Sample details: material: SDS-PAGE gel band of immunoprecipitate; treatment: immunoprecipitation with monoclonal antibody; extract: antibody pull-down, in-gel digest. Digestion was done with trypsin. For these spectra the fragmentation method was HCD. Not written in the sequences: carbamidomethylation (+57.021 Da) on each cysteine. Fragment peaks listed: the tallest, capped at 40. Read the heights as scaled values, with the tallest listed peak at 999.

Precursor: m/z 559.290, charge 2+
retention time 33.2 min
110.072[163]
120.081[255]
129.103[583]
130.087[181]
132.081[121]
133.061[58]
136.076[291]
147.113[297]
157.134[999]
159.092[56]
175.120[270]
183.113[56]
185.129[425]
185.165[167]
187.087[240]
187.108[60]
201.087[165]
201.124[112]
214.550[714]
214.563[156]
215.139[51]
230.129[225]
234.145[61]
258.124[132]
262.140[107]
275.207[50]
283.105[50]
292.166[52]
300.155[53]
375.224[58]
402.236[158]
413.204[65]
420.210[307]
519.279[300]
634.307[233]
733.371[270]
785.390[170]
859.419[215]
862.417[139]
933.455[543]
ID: AIAEVDVGTDK (prob. 0.99)
Mods: none; Calculated mass: 1116.5663 Da; Bonds covered: 8 of 10; Protein match: DNA-directed RNA polymerase II subunit GRINL1A (POLR2M, P0CAP2); Position in protein: 88-98; Stretches of unproven order: A1-I2, G8-T9
Peak assignments:
ion	m/z
a2	157.134
y1-H2O	129.103
y9	933.455
b2	185.129
y4	420.210
y5	519.279
y1	147.113
y7	733.371
y6	634.307
y1-NH3	130.087
int AE	201.087
y8	862.417
y2	262.140
int AEV	300.155